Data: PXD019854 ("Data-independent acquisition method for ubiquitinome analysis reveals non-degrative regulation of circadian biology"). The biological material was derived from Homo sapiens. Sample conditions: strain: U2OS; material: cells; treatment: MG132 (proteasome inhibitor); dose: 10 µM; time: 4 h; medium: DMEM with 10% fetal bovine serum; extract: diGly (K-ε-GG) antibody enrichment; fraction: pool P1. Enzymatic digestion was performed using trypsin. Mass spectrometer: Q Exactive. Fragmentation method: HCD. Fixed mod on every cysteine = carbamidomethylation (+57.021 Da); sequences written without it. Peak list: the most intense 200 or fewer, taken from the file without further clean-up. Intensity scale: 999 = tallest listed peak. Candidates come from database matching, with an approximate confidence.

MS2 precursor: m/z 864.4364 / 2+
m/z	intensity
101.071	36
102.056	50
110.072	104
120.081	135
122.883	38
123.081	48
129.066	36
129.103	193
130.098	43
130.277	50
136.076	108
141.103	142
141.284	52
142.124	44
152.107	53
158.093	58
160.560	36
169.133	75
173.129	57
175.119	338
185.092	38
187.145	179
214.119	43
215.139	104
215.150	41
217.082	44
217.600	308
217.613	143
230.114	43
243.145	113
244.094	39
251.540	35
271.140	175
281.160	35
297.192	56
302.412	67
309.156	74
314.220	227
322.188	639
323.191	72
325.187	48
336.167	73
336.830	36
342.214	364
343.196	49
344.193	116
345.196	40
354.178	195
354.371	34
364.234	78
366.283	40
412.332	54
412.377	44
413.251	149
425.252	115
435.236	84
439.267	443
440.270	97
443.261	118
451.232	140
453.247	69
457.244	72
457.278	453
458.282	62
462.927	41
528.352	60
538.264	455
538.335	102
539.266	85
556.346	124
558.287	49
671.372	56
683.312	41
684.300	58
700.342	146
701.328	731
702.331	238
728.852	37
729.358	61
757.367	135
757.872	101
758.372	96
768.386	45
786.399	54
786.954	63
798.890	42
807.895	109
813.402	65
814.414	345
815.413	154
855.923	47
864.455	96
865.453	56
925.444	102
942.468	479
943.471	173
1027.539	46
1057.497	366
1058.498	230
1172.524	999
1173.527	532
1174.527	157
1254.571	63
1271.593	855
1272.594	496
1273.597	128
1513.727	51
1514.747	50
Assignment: LTK(gg)VDDQIYSEFR - 0.99
Mods: a diglycine remnant of ubiquitin on K3; Chemical formula: C76H118N20O26; Mass error: +3.3 ppm; Explained intensity: 76%; Bonds covered: 12 of 12; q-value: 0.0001; From protein: Protein PBDC1 (PBDC1, Q9BVG4); Species: Homo sapiens; Observed mass: 1726.858 Da; Residues whose order the peaks leave open: none
Peak annotations:
101.071 → imm(Q)
102.056 → imm(E)
120.081 → imm(F)
136.076 → imm(Y)
158.093 → y1-NH3+
175.119 → y1+
187.145 → a2+
215.139 → b2+
217.082 → int SE
244.094 → int DQ
314.220 → int K(gg)V-CO
322.188 → y2+
323.191 → y2+ M+1
342.214 → int K(gg)V
344.193 → int TK(gg)
345.196 → int TK(gg) M+1
425.252 → int TK(gg)V-H2O
439.267 → b3-H2O+
440.270 → b3-H2O+ M+1
443.261 → int TK(gg)V
451.232 → y3+
457.244 → int K(gg)VD
457.278 → b3+
458.282 → b3+ M+1
528.352 → a4+
538.264 → y4+
538.335 → b4-H2O+
539.266 → y4+ M+1
556.346 → b4+
558.287 → int TK(gg)VD
671.372 → b5+
683.312 → y5-H2O+
684.300 → y5-NH3+
701.328 → y5+
702.331 → y5+ M+1
757.367 → y11++
757.872 → y11++ M+1
758.372 → y11++ M+2
768.386 → b6-H2O+
786.399 → b6+
798.890 → y12-H2O++
807.895 → y12++
814.414 → y6+
815.413 → y6+ M+1
855.923 → precursor-NH3++
925.444 → y7-NH3+
942.468 → y7+
943.471 → y7+ M+1
1027.539 → b8+
1057.497 → y8+
1058.498 → y8+ M+1
1172.524 → y9+
1173.527 → y9+ M+1
1174.527 → y9+ M+2
1254.571 → y10-NH3+
1271.593 → y10+
1272.594 → y10+ M+1
1273.597 → y10+ M+2
1513.727 → y11+